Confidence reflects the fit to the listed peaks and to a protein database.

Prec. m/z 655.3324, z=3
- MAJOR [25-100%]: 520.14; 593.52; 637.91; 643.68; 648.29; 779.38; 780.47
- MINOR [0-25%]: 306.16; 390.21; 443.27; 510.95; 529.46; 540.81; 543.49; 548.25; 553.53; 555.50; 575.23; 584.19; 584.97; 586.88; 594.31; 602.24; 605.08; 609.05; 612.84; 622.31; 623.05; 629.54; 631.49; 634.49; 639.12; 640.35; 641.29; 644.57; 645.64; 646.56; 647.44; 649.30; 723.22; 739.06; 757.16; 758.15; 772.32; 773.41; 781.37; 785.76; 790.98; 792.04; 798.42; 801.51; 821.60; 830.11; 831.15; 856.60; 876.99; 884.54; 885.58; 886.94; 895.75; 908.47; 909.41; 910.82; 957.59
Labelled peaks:
* 306.16 = y2+
* 520.14 = y4+
* 648.29 = y5+
* 779.38 = y6+
* 908.47 = y7+
* 540.81 = y9++
* 884.54 = b8+
* 593.52 = b11++
* 780.47 = b14++
* 830.11 = b15++
* 895.75 = b16++
* 649.30 = y5+ isotope
Sequences that fit:
  VAERLDLSTAEMQDVMR (99%)
Modifications: none | Formula: C80H138N24O29S2 | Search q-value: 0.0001 | Measured neutral mass: 1962.975 Da

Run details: Recorded for this sample: organism: Azotobacter chroococcum; strain: NCIMB 8003; material: cells. The protein sample was treated with trypsin for digestion. MS2 spectra: CID, acquired on Orbitrap Fusion. Fragment masses are of low resolution, good to about 0.5 m/z.